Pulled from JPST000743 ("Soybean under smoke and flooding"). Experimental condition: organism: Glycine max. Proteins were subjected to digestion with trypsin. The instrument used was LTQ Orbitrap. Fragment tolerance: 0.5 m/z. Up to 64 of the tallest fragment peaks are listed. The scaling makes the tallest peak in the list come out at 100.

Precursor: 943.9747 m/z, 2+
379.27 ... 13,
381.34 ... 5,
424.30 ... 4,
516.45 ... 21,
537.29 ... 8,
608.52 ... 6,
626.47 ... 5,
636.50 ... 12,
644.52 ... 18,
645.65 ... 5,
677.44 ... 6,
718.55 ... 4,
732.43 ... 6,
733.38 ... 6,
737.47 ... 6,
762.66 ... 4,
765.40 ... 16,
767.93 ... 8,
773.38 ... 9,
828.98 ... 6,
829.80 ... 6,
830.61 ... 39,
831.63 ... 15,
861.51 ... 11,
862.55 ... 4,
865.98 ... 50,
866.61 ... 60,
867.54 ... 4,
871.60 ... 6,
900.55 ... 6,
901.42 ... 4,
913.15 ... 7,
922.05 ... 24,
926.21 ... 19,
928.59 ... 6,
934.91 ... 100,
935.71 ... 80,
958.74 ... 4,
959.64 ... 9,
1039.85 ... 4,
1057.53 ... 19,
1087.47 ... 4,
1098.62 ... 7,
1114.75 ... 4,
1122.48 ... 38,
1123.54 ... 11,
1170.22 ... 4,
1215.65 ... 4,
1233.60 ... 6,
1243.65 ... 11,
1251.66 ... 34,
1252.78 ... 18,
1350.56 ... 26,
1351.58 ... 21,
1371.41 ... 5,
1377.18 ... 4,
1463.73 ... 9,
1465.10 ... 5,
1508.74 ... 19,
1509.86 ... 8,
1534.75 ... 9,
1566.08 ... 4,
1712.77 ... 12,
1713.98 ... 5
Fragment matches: 934.91 p-H2O++, 865.98 y15++, 830.61 y7, 1122.48 y9, 1251.66 y10, 1350.56 y11, 516.45 y4, 1351.58 y11 isotope, 1057.53 b10, 1508.74 b14, 1252.78 y10 isotope, 644.52 y5, 765.40 b8, 831.63 y7 isotope, 379.27 y3, 636.50 b7, 1712.77 b16, 1243.65 b12, 1123.54 y9 isotope, 1463.73 y12, 773.38 y6, 1534.75 y13, 959.64 y8, 1509.86 b14 isotope, 767.93 y13++, 537.29 b6, 1233.60 y10-H2O, 928.59 b9, 608.52 a7, 732.43 y12++, 900.55 a9, 737.47 a8, 645.65 y5 isotope, 424.30 b5, 1215.65 a12, 1114.75 b11
Assignment: GVPVALVEYEGEQHGFR
Conf.: confident, 99%
Could also be: none
Formula: C85H127N23O26
Precursor mass error: +1.4 ppm
Share of listed intensity explained: 66%
Bonds covered: 13 of 16
Residues the ladder does not order: G1-V2, P3-V4, G15-F16